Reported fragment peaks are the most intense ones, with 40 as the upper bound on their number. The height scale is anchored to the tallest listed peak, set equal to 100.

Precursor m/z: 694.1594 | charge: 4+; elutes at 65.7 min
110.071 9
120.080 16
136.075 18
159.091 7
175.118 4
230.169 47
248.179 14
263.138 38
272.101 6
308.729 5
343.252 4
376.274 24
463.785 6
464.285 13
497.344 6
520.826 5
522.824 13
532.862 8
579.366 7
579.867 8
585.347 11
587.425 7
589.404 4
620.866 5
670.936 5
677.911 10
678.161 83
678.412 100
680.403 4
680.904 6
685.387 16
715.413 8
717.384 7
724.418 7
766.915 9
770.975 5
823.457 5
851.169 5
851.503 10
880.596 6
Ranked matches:
1) [+229.1629]-M[+15.9949]K[+229.1629]QELEAEYLAIFK[+229.1629]K[+229.1629] (confidence 0.99)
PTMs: a TMT 6/10/11-plex tag on the N-terminus, oxidation on M1, a TMT 6/10/11-plex tag on K2, a TMT 6/10/11-plex tag on K14 and a TMT 6/10/11-plex tag on K15; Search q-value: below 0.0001; Measured neutral mass: 2772.608 Da
Marked peaks:
immonium F: 120.080
immonium Y: 136.075
cleaved tag: 230.169
y1+: 376.274
y4++: 497.344
y5++: 532.862
y6++: 589.404
y7++: 670.936
parent-CH4SO++++: 678.161
parent-CH4SO++++ isotope: 678.412
b8++: 717.384
y9++: 770.975
y3+: 880.596

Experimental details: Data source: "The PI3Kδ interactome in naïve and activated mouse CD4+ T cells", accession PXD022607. Species: Mus musculus. The protein sample was treated with trypsin for digestion. Mass spectrometer Q Exactive Plus, fragmentation HCD.